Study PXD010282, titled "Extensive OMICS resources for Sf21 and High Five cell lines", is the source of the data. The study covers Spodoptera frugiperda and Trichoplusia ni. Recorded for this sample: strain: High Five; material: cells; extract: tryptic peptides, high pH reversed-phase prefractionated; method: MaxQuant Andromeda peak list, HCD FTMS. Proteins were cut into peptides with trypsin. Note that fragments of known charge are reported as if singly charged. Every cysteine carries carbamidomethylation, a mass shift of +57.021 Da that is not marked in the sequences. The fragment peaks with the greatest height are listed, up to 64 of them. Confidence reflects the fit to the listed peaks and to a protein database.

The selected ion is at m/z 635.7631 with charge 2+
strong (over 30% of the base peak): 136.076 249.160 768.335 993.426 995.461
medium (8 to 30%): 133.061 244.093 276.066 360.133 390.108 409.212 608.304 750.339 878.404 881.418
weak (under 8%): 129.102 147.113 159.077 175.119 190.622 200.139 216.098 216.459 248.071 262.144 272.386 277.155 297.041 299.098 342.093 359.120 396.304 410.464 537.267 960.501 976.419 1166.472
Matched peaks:
147.11 y1
409.21 y3
537.27 y4
608.30 y5
768.34 y6
881.42 y7
995.46 y8
276.07 b2
390.11 b3
129.10 y1-H2O
248.07 a2
360.13 internal CAQ
Possible peptides:
* DCNICAQFDK [99%]
Modified residues: only the fixed ones; Formula: C51H79N15O19S2; Calculated mass: 1269.5118 Da; Precursor error: -0.1 ppm; Matched intensity: 36%; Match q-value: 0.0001; Taxon: Trichoplusia ni